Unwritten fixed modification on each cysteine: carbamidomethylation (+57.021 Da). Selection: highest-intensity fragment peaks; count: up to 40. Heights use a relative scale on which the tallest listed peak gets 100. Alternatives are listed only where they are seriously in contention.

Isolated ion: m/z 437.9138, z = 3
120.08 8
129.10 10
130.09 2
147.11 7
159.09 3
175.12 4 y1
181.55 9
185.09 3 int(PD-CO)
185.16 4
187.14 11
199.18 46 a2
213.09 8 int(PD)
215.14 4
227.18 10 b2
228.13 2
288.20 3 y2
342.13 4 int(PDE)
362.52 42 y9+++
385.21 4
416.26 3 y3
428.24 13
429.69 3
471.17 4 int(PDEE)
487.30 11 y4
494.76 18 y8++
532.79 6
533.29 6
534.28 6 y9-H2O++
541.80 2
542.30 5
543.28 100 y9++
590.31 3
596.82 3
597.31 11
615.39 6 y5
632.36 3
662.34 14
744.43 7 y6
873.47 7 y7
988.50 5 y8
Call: LIPDEEKAQLR
Certainty: 0.99
Next best: none close
Calculated monoisotopic mass: 1310.7194 Da; Bonds covered: 9 of 10; Source protein: Pyrin and HIN domain-containing protein 1 (Pyhin1, Q8BV49); Protein positions: 396-406; Organism: Mus musculus; Neutral mass: 1310.720 Da

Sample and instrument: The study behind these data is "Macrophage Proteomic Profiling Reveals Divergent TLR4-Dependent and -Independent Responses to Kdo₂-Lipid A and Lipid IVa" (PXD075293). The sample was obtained from Mus musculus. Recorded for this sample: strain: immortalized bone-marrow-derived macrophages (iBMDM); material: cells; genotype: wild type; treatment: Pam3CSK4 priming then transfected Kdo2-lipid A (double stimulation); time: 6 h priming then 24 h transfection. Proteins were proteolysed with trypsin. Measured on LTQ Orbitrap Elite (HCD).